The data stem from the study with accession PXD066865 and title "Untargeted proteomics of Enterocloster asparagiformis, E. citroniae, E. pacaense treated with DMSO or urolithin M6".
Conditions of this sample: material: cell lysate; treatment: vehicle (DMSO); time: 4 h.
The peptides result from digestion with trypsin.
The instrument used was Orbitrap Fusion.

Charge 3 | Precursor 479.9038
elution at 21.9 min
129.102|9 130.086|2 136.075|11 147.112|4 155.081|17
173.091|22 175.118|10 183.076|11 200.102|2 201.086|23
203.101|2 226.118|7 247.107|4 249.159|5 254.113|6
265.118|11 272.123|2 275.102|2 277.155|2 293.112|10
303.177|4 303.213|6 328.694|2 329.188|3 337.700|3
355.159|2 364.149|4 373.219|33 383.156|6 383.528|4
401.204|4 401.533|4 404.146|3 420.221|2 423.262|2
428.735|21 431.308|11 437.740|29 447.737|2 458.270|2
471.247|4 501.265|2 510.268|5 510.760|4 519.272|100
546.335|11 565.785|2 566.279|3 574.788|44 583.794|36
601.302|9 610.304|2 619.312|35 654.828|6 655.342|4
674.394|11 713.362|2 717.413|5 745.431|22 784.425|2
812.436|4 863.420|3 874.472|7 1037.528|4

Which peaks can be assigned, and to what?
y1 +R: 175.118
y2 +K: 303.213
y3 +K: 431.308
y4 +D: 546.335
y5 +Q: 674.394
y5^2+: 337.700
y6 +A: 745.431
y6^2+: 373.219
y7 +E: 874.472
y7^2+: 437.740
y8 +Y: 1037.528
y8^2+: 519.272
y9^2+ +E: 583.794
y10^2+ +A: 619.312
y11^2+ +A: 654.828
b2 +EA: 201.086
b3 +A: 272.123
y5-H2O^2+: 328.694
y5-NH3^2+: 329.188
y7-H2O^2+: 428.735
y8-H2O^2+: 510.268
y8-NH3^2+: 510.760
y9-H2O^2+: 574.788
y10-H2O^2+: 610.304
b2-H2O: 183.076
b3-H2O: 254.113
b4-H2O: 383.156
a2: 173.091
int(AQ): 200.102
int(EY-CO): 265.118
int(EY-H2O): 275.102
int(EY): 293.112
int(AEY): 364.149
imm. Y: 136.075

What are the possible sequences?
- EAAEYEAQDKKR (99%)